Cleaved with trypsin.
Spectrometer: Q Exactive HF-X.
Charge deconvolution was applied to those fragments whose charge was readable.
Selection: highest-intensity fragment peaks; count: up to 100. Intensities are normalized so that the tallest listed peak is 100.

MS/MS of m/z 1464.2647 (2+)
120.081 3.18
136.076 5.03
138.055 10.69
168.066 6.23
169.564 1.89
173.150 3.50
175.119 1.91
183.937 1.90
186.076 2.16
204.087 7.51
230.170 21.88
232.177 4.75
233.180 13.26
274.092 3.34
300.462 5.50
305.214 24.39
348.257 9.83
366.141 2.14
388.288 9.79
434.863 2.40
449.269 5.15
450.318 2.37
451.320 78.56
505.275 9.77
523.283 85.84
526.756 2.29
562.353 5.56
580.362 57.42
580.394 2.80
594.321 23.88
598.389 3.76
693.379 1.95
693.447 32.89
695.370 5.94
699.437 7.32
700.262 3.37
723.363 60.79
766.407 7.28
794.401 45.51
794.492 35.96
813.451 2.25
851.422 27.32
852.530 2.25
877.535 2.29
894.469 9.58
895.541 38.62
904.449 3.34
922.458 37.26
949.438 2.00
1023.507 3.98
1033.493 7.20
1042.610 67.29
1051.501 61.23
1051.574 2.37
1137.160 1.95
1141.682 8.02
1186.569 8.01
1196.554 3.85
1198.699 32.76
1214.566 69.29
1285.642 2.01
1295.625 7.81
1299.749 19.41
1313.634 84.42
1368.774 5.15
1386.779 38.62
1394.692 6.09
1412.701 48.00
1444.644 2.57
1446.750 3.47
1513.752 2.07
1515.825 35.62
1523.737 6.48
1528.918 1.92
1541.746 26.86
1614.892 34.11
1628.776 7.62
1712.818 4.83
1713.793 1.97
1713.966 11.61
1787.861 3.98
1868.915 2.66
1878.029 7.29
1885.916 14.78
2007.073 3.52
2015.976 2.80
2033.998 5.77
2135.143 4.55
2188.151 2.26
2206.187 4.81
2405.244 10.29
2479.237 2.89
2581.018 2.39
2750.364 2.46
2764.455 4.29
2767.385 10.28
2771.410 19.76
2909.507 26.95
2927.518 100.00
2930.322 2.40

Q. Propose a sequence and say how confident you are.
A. (tmtpro)-W(diox)AEAGAEYVVESTGVFTTIEK(tmtpro) (prob. 90%)

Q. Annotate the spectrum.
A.
* 451.320 = y1
* 580.362 = y2
* 693.447 = y3
* 794.492 = y4
* 895.541 = y5
* 1042.610 = y6
* 1141.682 = y7
* 1198.699 = y8
* 1299.749 = y9
* 1386.779 = y10
* 1515.825 = y11
* 1614.892 = y12
* 1713.966 = y13
* 2405.244 = y20
* 523.283 = b1
* 594.321 = b2
* 723.363 = b3
* 794.401 = b4
* 851.422 = b5
* 922.458 = b6
* 1051.501 = b7
* 1214.566 = b8
* 1313.634 = b9
* 1412.701 = b10
* 1541.746 = b11
* 1628.776 = b12
* 1885.916 = b15
* 562.353 = y2-H2O
* 877.535 = y5-H2O
* 1368.774 = y10-H2O
* 2188.151 = y18-NH3
* 904.449 = b6-H2O
* 1033.493 = b7-H2O
* 1196.554 = b8-H2O
* 1295.625 = b9-H2O
* 1394.692 = b10-H2O
* 1523.737 = b11-H2O
* 695.370 = a3
* 766.407 = a4
* 894.469 = a6
* 1023.507 = a7
* 1186.569 = a8
* 1285.642 = a9
* 1513.752 = a11
* 2927.518 = p
* 120.081 = imm F
* 136.076 = imm Y
* 305.214 = cleaved tag

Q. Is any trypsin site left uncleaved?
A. No site was missed.

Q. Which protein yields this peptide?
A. Glyceraldehyde-3-phosphate dehydrogenase (GAPDH, A0A9F2QX93), residues 85 to 105.